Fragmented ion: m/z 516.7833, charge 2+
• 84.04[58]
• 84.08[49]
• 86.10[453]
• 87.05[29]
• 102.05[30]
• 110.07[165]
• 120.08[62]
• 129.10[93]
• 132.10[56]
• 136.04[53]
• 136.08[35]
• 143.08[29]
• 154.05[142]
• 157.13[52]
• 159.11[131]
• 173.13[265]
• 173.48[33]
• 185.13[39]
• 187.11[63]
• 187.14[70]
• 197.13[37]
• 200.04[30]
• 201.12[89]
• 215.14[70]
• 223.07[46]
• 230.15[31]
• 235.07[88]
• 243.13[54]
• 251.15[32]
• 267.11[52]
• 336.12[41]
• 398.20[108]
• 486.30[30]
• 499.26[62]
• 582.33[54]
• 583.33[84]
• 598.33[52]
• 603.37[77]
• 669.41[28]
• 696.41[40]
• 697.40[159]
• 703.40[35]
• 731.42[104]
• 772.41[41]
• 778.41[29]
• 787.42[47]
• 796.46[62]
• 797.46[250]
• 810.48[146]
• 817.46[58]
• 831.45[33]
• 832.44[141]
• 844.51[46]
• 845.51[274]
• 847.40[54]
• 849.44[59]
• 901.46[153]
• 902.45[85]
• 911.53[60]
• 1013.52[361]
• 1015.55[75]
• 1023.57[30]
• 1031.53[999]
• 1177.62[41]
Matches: {"SIEEVTKNL": "likely", "LSEKSQVEL": "long shot"}
Observed mass: 1031.552 Da
What each peak is under the best match:
• 84.04[58] (immonium E-H2O)
• 84.08[49] (immonium K-NH3)
• 86.10[453] (immonium L/I)
• 87.05[29] (immonium N)
• 102.05[30] (immonium E)
• 110.07[165] (unknown)
• 120.08[62] (unknown)
• 129.10[93] (unknown)
• 132.10[56] (y1)
• 136.04[53] (unknown)
• 136.08[35] (unknown)
• 143.08[29] (unknown)
• 154.05[142] (unknown)
• 157.13[52] (unknown)
• 159.11[131] (unknown)
• 173.13[265] (a2)
• 173.48[33] (unknown)
• 185.13[39] (unknown)
• 187.11[63] (unknown)
• 187.14[70] (unknown)
• 197.13[37] (unknown)
• 200.04[30] (unknown)
• 201.12[89] (b2)
• 215.14[70] (unknown)
• 223.07[46] (unknown)
• 230.15[31] (unknown)
• 235.07[88] (unknown)
• 243.13[54] (unknown)
• 251.15[32] (unknown)
• 267.11[52] (unknown)
• 336.12[41] (unknown)
• 398.20[108] (unknown)
• 486.30[30] (unknown)
• 499.26[62] (unknown)
• 582.33[54] (unknown)
• 583.33[84] (unknown)
• 598.33[52] (unknown)
• 603.37[77] (unknown)
• 669.41[28] (unknown)
• 696.41[40] (unknown)
• 697.40[159] (unknown)
• 703.40[35] (y6)
• 731.42[104] (unknown)
• 772.41[41] (unknown)
• 778.41[29] (unknown)
• 787.42[47] (b7)
• 796.46[62] (unknown)
• 797.46[250] (unknown)
• 810.48[146] (unknown)
• 817.46[58] (unknown)
• 831.45[33] (unknown)
• 832.44[141] (y7)
• 844.51[46] (unknown)
• 845.51[274] (unknown)
• 847.40[54] (unknown)
• 849.44[59] (unknown)
• 901.46[153] (b8)
• 902.45[85] (unknown)
• 911.53[60] (unknown)
• 1013.52[361] (unknown)
• 1015.55[75] (unknown)
• 1023.57[30] (unknown)
• 1031.53[999] (unknown)
• 1177.62[41] (unknown)
Probably mixed in: SM[Oxidation]TLAIHEI, 2+, precursor 515.77. Ions: 235.07 b2, 336.12 b3, 398.20 y3, 582.33 y5, 796.46 y7

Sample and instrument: Sample organism: Homo sapiens. The sample: run type: fraction series; strain: SK-N-MC expressing HLA-A*02:01; material: cells; health: Ewing sarcoma; treatment: untreated; extract: HLA class I peptides (bb7.2 immunoprecipitation); fraction: 9. No digest: the peptides were measured without adding a protease. Note that the instrument was Orbitrap Fusion.